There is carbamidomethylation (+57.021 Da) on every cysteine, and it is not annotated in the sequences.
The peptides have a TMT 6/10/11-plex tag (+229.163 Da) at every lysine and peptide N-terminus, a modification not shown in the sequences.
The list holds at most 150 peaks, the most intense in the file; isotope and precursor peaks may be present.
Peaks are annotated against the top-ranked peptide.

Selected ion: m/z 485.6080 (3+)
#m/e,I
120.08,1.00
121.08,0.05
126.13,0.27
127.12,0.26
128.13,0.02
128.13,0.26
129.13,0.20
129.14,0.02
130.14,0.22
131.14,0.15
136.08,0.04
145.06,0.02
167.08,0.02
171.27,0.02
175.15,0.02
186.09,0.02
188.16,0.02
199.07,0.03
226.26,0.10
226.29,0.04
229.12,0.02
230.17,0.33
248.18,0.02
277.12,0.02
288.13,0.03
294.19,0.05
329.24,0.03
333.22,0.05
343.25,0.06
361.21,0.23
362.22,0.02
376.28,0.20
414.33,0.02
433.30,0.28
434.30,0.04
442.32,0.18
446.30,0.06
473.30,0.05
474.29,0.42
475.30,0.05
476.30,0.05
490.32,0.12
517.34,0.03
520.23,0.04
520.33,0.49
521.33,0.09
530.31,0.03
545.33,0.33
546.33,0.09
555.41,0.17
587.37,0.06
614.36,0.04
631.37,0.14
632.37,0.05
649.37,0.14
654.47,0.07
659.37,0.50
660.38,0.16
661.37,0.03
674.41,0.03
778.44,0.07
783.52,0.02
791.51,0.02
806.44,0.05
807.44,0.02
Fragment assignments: 376.28 (y1+) | 433.30 (y2+) | 520.33 (y3+) | 649.37 (y4+) | 361.21 (b1+) | 474.29 (b2+) | 545.33 (b3+) | 659.37 (b4+) | 806.44 (b5+) | 333.22 (a1+) | 446.30 (a2+) | 517.34 (a3+) | 145.06 (internal SG) | 186.09 (internal AN) | 277.12 (internal FE) | 120.08 (imm F) | 230.17 (whole tag) | 126.13 (tag reporter) | 127.12 (tag reporter) | 128.13 (tag reporter) | 128.13 (tag reporter) | 129.13 (tag reporter) | 129.14 (tag reporter) | 130.14 (tag reporter) | 131.14 (tag reporter) | 121.08 (imm F M+1) | 362.22 (b1+ M+1) | 475.30 (b2+ M+1) | 521.33 (y3+ M+1) | 546.33 (b3+ M+1) | 660.38 (b4+ M+1) | 807.44 (b5+ M+1)
First choice: MLANFESGK - 0.99
Calculated mass: 1453.8005 Da
Precursor error: +1.2 ppm
Species: Homo sapiens
Residues whose order the peaks leave open: none

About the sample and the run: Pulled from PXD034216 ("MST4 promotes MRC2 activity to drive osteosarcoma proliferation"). The sample derives from Homo sapiens. Recorded for this sample: strain: SaOS-2; material: osteosarcoma cells; tmt mix: MST4 overexpression and empty vector control, three replicates each. enzyme=trypsin. Mass spectrometer: Orbitrap Fusion. Fragmentation method: HCD.